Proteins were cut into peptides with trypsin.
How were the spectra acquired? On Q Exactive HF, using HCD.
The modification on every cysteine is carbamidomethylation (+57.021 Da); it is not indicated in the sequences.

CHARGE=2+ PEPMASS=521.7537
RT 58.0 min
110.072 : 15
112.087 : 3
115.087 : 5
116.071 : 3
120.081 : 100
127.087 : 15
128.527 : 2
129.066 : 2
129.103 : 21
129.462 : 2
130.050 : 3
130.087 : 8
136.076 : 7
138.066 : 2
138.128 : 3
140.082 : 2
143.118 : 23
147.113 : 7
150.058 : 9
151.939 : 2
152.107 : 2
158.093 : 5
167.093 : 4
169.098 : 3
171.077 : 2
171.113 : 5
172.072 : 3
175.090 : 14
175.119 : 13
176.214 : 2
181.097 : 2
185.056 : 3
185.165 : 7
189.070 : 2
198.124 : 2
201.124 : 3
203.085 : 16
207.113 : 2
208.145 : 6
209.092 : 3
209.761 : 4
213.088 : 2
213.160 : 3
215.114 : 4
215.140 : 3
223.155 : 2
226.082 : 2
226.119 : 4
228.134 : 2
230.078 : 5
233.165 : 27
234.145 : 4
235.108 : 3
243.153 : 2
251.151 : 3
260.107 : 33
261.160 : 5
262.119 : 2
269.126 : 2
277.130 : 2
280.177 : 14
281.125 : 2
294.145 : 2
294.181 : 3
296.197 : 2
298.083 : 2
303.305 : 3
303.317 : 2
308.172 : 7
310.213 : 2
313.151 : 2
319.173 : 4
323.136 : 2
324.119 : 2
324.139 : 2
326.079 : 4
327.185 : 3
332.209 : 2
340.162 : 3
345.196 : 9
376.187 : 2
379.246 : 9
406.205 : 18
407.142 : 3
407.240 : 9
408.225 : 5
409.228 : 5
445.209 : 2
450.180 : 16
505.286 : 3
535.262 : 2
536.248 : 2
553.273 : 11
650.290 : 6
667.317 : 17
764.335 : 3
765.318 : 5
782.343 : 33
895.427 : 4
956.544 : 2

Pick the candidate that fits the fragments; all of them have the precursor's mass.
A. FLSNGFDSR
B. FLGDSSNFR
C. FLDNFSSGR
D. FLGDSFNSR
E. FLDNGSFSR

Final answer: C, FLDNFSSGR. Matched b and y ions stand at 4 for A, 4 for B, 9 for C, 6 for D and 7 for E.

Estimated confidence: very high
Annotated peaks: Imm-R-NH3 = 112.087, Imm-F = 120.081, y1-NH3 = 158.093, y1 = 175.119, y2-NH3 = 215.114, a2 = 233.165, b2 = 261.160, y3 = 319.173, b3 = 376.187, y4 = 406.205, y5-H2O = 535.262, y5-NH3 = 536.248, y5 = 553.273, y6-NH3 = 650.290, y6 = 667.317, y7-H2O = 764.335, y7-NH3 = 765.318, y7 = 782.343, y8 = 895.427